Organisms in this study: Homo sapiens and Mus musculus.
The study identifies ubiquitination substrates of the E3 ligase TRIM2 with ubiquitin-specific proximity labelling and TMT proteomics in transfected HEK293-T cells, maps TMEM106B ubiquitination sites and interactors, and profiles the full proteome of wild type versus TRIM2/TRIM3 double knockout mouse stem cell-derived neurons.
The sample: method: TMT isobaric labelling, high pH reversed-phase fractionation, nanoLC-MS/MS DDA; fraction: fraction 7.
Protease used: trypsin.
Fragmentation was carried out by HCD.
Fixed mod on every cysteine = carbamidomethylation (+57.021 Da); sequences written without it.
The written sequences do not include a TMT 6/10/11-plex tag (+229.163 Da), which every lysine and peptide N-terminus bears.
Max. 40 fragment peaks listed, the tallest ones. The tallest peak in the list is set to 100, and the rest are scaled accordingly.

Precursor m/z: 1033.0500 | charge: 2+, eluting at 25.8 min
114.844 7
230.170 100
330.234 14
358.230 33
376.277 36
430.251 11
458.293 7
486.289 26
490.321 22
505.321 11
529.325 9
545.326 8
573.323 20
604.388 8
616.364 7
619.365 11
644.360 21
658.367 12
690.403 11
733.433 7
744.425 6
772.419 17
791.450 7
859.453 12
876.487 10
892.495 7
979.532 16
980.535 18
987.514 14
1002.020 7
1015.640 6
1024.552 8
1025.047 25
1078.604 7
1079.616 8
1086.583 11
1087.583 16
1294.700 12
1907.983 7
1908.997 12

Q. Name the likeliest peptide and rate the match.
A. QQSAQSQVSTTAENK
Match confidence: 0.99

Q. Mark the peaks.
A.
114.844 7 ?
230.170 100 whole tag
330.234 14 a1
358.230 33 b1
376.277 36 y1
430.251 11 ?
458.293 7 a2
486.289 26 b2
490.321 22 y2
505.321 11 ?
529.325 9 ?
545.326 8 a3
573.323 20 b3
604.388 8 ?
616.364 7 a4
619.365 11 y3
644.360 21 b4
658.367 12 ?
690.403 11 y4
733.433 7 ?
744.425 6 a5
772.419 17 b5
791.450 7 y5
859.453 12 b6
876.487 10 ?
892.495 7 y6
979.532 16 y7
980.535 18 y7+i
987.514 14 b7
1002.020 7 ?
1015.640 6 ?
1024.552 8 p-NH3^2
1025.047 25 ?
1078.604 7 y8
1079.616 8 y8+i
1086.583 11 b8
1087.583 16 ?
1294.700 12 ?
1907.983 7 ?
1908.997 12 ?

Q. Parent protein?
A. RNA cytidine acetyltransferase (NAT10, Q9H0A0, Homo sapiens), residues 433 to 447 (other genes whose proteins hold it: 1).